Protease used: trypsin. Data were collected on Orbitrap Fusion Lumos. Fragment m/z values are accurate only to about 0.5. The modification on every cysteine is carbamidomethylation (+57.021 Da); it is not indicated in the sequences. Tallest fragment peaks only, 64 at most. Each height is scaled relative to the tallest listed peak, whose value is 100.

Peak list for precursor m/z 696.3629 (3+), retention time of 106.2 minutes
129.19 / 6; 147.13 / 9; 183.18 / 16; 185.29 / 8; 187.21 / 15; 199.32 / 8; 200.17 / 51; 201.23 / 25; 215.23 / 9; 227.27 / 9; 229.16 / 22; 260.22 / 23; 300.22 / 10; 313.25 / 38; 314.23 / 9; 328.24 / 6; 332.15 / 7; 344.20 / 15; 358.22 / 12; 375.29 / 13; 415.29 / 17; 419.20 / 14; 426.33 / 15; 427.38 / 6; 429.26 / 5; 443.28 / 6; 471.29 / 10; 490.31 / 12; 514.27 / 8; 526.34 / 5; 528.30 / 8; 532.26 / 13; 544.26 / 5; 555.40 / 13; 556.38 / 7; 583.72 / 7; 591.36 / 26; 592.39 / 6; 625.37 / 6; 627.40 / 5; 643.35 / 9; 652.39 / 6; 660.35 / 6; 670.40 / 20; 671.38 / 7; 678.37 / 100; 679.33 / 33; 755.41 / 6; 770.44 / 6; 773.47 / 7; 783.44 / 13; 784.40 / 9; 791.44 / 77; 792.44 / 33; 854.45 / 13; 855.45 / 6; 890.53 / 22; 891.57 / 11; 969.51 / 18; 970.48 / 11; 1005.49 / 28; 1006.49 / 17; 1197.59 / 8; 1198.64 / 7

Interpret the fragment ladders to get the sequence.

The precursor m/z of 696.3629 at charge 3+ translates to a neutral mass of 2086.067 Da.

y ions, from the C-terminus, starting at water plus a proton (19.018):
y1 147.13: +128.11 = K/Q
y2 260.22: +113.09 = L/I
y3 375.29: +115.07 = D
y4 490.31: +115.02 = D
y5 591.36: +101.05 = T
y6 678.37: +87.01 = S
y7 791.44: +113.07 = L/I
y8 890.53: +99.09 = V
y9 1005.49: +114.96 = D
MH+ - last y ion: 1081.58 = an unresolved gap

The b ladder begins at 1.007 (a proton) and is read from the N-terminus:
b2 200.17: +199.16 = a gap that may be A + K/Q (this step gives no order)
b3 313.25: +113.08 = L/I
b4 426.33: +113.08 = L/I
b5 555.40: +129.07 = E
b6 670.40: +115.00 = D
b7 783.44: +113.04 = L/I
b8 854.45: +71.01 = A
b9 969.51: +115.06 = D
b11 1197.59: +228.08 = a gap that may be D + L/I, or E + V, or M + P, or N + N (this step gives no order)

Across the two ladders, b 969.51 to the complement of y 1005.49: 113.08 = L/I

These steps get as far as {199.16}LLEDLADLDVLSTDDL(K/Q), leaving the gaps open. Mass does not tell L from I, so L stands for either.

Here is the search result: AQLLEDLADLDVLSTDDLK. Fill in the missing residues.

AQ weighs 199.096, for the gap of 199.16.
Whole peptide: calculated 2086.068 Da, measured 2086.067.

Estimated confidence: 99%
Ion assignments:
129.19  y1-H2O
147.13  y1
183.18  b2-NH3
200.17  b2
260.22  y2
313.25  b3
358.22  y3-NH3
375.29  y3
426.33  b4
427.38  b4 iso1
490.31  y4
555.40  b5
556.38  b5 iso1
591.36  y5
592.39  y5 iso1
652.39  b6-H2O
660.35  y6-H2O
670.40  b6
671.38  b6 iso1
678.37  y6
679.33  y6 iso1
773.47  y7-H2O
783.44  b7
791.44  y7
792.44  y7 iso1
854.45  b8
855.45  b8 iso1
890.53  y8
891.57  y8 iso1
969.51  b9
970.48  b9 iso1
1005.49  y9
1006.49  y9 iso1
1197.59  b11
1198.64  b11 iso1